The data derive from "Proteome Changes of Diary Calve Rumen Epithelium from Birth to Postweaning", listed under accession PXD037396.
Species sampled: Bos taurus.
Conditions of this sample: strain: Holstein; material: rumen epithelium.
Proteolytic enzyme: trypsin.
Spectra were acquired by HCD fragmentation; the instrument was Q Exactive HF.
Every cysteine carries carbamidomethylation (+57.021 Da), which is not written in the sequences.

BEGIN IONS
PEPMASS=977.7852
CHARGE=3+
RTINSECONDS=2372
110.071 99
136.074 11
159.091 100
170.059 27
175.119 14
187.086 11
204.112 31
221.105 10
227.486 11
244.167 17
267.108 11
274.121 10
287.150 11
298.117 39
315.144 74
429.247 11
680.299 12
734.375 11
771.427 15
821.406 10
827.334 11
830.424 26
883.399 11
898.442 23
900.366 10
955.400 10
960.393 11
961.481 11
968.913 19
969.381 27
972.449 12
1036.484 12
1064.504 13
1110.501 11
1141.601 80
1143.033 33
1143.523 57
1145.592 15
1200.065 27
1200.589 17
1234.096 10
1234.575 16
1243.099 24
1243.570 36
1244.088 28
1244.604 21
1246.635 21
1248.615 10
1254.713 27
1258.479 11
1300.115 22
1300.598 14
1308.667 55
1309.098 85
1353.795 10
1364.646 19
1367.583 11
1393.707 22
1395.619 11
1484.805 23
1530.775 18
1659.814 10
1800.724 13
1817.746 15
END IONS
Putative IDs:
1) WQMSLGTSEDHQ(deam)HFTCTIWRPQGK	fair, 75%
Neutral mass: 2930.334 Da
Fragment matches:
| m/z | ion |
|---|---|
| 159.091 | imm(W) |
| 110.071 | imm(H) |
| 1309.098 | y22++ |
| 315.144 | b2+ |
| 1143.523 | y19++ |
| 298.117 | b2-NH3+ |
| 1243.570 | y21++ |
| 1200.065 | y20++ |
| 1393.707 | y11+ |
| 1300.115 | y22-H2O++ |
| 1246.635 | y10+ |
| 1530.775 | y12+ |
| 1234.575 | y21-H2O++ |
| 1145.592 | y9+ |
| 771.427 | y6+ |
| 1300.598 | b21++ |
| 1064.504 | y17++ |
| 429.247 | y4+ |
| 287.150 | a2+ |
| 267.108 | internal HQ(deam) |
| 1659.814 | y13+ |
| 821.406 | y13-H2O++ |